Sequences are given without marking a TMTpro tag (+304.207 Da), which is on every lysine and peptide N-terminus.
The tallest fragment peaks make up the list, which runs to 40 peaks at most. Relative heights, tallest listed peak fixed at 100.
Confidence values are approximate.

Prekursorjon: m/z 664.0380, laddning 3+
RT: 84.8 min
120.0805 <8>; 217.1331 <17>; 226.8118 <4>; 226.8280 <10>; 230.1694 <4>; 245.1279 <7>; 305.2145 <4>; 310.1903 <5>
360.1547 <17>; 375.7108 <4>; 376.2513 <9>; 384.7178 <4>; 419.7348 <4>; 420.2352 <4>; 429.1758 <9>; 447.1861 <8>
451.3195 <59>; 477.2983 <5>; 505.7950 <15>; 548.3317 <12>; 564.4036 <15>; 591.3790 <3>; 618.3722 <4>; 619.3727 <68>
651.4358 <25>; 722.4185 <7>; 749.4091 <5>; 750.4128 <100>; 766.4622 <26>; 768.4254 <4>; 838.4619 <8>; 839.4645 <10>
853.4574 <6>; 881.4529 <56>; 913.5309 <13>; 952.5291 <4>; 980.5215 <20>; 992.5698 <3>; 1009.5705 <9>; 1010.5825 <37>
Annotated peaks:
- y1, 451.3195
- y2, 564.4036
- y3, 651.4358
- y4, 766.4622
- y5, 913.5309
- y6, 1010.5825
- y6 2+, 505.7950
- b1, 376.2513
- b2, 477.2983
- b3, 548.3317
- b4, 619.3727
- b5, 750.4128
- b6, 881.4529
- b7, 980.5215
- y6-H2O, 992.5698
- a4, 591.3790
- a5, 722.4185
- a6, 853.4574
- a7, 952.5291
- internal PF-CO, 217.1331
- internal PF, 245.1279
- internal PFD, 360.1547
- internal PFDS, 447.1861
- imm. F, 120.0805
- intact tag, 305.2145
Top hit: ATAAMMVPFDSIK [almost certain]
Molecular formula: C77[13C]14H150N16[15N]4O24S2
Monoisotopic mass: 1989.0924 Da
Matched intensity: 86%
Cleavages seen: 12 of 12
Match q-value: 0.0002
Residues the ladder does not order: none

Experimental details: The proteins had been digested by trypsin. Acquisition was done on Orbitrap Fusion Lumos.